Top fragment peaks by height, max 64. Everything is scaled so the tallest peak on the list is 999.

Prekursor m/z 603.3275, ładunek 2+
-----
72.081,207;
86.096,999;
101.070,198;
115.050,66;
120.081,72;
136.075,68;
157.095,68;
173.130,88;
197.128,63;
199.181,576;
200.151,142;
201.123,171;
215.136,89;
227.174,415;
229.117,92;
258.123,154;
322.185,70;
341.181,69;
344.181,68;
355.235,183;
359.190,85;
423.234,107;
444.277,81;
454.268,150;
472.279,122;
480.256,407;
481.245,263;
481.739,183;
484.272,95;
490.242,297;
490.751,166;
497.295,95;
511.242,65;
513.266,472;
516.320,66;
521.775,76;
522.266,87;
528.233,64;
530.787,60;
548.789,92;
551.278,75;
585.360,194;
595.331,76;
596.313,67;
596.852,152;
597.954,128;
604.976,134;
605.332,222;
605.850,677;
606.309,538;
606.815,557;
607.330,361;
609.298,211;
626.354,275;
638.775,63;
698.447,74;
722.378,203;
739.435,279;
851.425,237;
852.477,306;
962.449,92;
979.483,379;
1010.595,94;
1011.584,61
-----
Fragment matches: 86.096 imm L/I, 101.070 imm Q, 120.081 imm F, 199.181 a2, 227.174 b2, 322.185 y2, 355.235 b3, 423.234 y3, 480.256 y4, 481.245 y8-H2O(2+), 481.739 y8-NH3(2+), 484.272 b4, 490.242 y8(2+), 609.298 y5, 722.378 y6, 851.425 y7, 962.449 y8-NH3, 979.483 y8
Shortlist:
#1 IIQELEGTFR, probability 99%
Modifications: none; Precursor error: -3.9 ppm; Share of listed intensity explained: 40%; Bond coverage: 7 of 9; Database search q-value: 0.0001; Protein match: Pyruvate dehydrogenase E1 component (pdhA, G4SWZ3); Taxon: Methylotuvimicrobium alcaliphilum

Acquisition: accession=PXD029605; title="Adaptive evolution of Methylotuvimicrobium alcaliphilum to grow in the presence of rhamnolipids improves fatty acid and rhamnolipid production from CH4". Taxonomy: Methylotuvimicrobium alcaliphilum 20Z. The sample: material: cells; medium: Pi medium with methane. Digested with trypsin. Data were collected on 6550 iFunnel Q-TOF LC/MS.